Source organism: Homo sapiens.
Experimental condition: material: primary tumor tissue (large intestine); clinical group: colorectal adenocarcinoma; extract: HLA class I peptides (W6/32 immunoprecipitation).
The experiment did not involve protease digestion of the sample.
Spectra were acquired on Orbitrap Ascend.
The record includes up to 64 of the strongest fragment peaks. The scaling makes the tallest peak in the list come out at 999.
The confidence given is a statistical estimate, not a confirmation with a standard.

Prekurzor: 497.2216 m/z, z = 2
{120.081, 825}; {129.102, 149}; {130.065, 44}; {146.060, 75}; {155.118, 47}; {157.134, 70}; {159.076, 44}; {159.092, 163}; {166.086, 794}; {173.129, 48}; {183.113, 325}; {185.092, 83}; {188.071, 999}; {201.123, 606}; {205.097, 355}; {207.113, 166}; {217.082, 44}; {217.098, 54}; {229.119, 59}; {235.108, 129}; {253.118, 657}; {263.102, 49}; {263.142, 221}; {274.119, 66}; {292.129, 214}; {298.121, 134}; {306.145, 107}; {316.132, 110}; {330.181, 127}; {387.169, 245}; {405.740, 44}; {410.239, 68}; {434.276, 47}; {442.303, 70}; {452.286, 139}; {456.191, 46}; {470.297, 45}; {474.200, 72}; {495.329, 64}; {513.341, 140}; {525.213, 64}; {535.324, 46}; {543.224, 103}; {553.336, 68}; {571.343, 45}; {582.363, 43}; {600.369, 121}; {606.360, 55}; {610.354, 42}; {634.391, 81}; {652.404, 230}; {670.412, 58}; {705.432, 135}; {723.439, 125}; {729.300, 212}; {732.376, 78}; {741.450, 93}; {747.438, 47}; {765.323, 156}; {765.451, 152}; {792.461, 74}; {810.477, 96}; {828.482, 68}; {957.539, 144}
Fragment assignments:
159.092: imm(W)
201.123: a2
205.097: y1
229.119: b2
274.119: y2-H2O
292.129: y2
765.323: y7
Interpretation: EVPSMASSW - 90%
Calculated monoisotopic mass: 992.4273 Da
Explained intensity: 16%
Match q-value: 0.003
Stretches of unproven order: E1-V2, P3-S7
Probably co-isolated: EVKLTVASF, charge 2, m/z 497.28; its peaks: y1 166.086, y2 253.118, b4 470.297, b5 571.343, b6 670.412, b7 741.450, y7 765.451, b8 828.482